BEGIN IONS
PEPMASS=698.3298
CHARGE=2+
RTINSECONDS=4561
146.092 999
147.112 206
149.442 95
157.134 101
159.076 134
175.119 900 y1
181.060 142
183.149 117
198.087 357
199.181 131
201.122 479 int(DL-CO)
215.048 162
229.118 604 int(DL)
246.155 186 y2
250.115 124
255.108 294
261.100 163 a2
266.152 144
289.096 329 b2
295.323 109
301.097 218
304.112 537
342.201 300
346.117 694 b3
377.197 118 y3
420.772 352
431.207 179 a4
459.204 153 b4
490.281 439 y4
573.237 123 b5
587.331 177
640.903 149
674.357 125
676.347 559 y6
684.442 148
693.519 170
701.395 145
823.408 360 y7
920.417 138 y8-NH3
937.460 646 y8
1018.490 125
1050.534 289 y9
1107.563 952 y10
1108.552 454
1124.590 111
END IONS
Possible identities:
1. [Carbamidomethyl]-AC[Carbamidomethyl]GLNFADLMAR - 0.90
Monoisotopic mass: 1394.6435 Da | Precursor error: +1.1 ppm | Matched intensity: 54% | Protein: Synaptic vesicle membrane protein VAT-1 homolog (VAT1, F1MUP9) | Order not fixed by the main ion series: A1-C2, A7-D8

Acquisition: The sample material stems from Bos taurus. Recorded for this sample: material: anterior pituitary; time: 21 weeks of age. Proteins were proteolysed with trypsin. Spectra were acquired by HCD fragmentation; the instrument was Q Exactive HF.